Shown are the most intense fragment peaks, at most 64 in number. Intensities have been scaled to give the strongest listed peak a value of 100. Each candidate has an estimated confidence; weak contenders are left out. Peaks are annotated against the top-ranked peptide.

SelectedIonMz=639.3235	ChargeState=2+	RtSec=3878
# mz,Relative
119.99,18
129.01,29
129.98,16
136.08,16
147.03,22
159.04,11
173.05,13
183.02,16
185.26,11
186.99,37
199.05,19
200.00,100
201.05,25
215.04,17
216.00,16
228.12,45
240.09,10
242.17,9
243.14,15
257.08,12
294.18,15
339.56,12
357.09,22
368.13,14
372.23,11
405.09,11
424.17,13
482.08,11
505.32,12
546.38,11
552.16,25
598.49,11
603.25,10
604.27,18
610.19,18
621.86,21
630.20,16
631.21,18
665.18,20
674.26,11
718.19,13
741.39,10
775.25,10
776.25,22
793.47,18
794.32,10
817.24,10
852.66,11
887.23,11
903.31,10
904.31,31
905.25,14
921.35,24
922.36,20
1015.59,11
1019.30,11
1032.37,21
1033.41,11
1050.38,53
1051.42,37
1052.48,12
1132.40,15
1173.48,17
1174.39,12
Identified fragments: 147.03 = y1; 294.18 = y2; 552.16 = y4; 665.18 = y5; 921.35 = y7; 1050.38 = y8; 228.12 = b2; 357.09 = b3; 129.01 = y1-H2O; 405.09 = y3-H2O; 776.25 = y6-NH3; 904.31 = y7-NH3; 1032.37 = y8-H2O; 200.00 = a2; 630.20 = p-H2O++; 119.99 = imm F; 905.25 = y7-NH3 iso1; 1051.42 = y8 iso1
Candidate sequences:
1. NLEQQLEEFK, probability 99%
PTMs: none
Formula: C56H88N14O20
Error: +2.0 ppm
Bond coverage: 6 of 9
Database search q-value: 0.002
Observed mass: 1276.632 Da

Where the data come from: The sample material stems from Exaiptasia diaphana. Digested with trypsin. Acquisition: HCD on Orbitrap Fusion Lumos. Fragment tolerance: 0.5 m/z.